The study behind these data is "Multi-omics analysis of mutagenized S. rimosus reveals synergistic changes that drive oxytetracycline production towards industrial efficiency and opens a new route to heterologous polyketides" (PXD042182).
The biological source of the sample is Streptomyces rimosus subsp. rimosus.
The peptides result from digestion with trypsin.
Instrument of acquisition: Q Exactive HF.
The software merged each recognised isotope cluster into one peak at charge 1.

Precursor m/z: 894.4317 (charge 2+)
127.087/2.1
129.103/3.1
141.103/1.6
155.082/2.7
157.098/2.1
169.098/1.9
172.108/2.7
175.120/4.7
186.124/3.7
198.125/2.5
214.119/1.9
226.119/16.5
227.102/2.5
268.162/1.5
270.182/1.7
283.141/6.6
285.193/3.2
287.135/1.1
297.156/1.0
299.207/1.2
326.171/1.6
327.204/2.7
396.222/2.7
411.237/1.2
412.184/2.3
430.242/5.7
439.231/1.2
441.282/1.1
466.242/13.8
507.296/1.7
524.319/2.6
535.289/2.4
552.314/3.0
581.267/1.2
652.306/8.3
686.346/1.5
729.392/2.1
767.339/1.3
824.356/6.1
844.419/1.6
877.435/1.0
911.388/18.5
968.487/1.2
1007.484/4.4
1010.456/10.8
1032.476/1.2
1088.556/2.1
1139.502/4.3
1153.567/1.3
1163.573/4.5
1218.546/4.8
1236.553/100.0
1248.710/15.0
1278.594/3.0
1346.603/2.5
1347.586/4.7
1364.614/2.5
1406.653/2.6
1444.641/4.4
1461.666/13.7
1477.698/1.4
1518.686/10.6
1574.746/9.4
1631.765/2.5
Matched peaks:
y1 +R 175.120
y4 +SGF 466.242
y5 +D 581.267
y6 +A 652.306
y7 +D 767.339
y8 +G 824.356
y9 +S 911.388
y10 +V 1010.456
y11 +E 1139.502
y12 +P 1236.553
y13 +Q 1364.614
y14 +P 1461.666
y15 +G 1518.686
y16 +L 1631.765
b2 +GV 157.098
b3 +L 270.182
b4 +G 327.204
b6 +PQ 552.314
y12-H2O 1218.546
y13-H2O 1346.603
y13-NH3 1347.586
y14-NH3 1444.641
b6-NH3 535.289
a2 129.103
a4 299.207
a6 524.319
internal-GP-CO 127.087
internal-GP 155.082
internal-PQ-CO 198.125
internal-PQ 226.119
internal-PE 227.102
internal-GPQ 283.141
internal-PEV 326.171
internal-LGPQ 396.222
Leading candidate: GVLGPQPEVSGDADSGFR - 0.99
PTMs: none
Theoretical neutral mass: 1786.8486 Da
Backbone bonds with an ion: 14 of 17
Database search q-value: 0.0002
Protein: Hydrolase YutF (yutF, A0ABY3Z9J9)
Location: 273-290
Protein's organism: Streptomyces rimosus
Residues whose order the peaks leave open: G1-V2, S15-F17